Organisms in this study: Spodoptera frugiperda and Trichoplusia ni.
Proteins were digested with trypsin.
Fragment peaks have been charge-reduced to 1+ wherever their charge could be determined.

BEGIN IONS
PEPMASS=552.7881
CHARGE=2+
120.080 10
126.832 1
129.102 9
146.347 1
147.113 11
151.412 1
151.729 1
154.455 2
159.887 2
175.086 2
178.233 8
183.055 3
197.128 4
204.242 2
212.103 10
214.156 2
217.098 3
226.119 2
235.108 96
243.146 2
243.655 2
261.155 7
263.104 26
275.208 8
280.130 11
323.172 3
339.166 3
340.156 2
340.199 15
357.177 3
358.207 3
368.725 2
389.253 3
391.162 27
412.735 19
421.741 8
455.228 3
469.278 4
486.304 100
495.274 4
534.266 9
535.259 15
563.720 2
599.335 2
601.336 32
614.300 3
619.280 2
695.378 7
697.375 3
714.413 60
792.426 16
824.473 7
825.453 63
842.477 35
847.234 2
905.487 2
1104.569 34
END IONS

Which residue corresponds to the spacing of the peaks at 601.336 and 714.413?
The match is leucine or isoleucine (L/I): gap 113.077, residue mass 113.084.

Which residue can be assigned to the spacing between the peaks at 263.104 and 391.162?
The spacing of 128.058 matches glutamine (Q), whose residue mass is 128.059.

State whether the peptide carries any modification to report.
None to report.

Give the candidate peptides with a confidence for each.
DFQIDPNKK
Confidence in the match: high

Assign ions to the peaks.
y1 (147.113), y2 (275.208), y3 (389.253), y4 (486.304), y4(2+) (243.655), y5 (601.336), y6 (714.413), y7 (842.477), y7(2+) (421.741), y8(2+) (495.274), b2 (263.104), b3 (391.162), b5 (619.280), y1-H2O (129.102), y4-NH3 (469.278), y7-H2O (824.473), y7-NH3 (825.453), y7-H2O(2+) (412.735), a2 (235.108), precursor (1104.569), int(PN) (212.103), int(NK) (243.146), int(PNK) (340.199), int(QID) (357.177), int(DPNK) (455.228), immonium F (120.080)

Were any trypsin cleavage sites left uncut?
The enzyme failed to cut after K8, giving a count of 1.

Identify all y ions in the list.
y1, y2, y3, y4, y5, y6, y7 and y8.

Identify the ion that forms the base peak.
The ion y4 accounts for m/z 486.304: the last 4 residues (PNKK), charge 1+.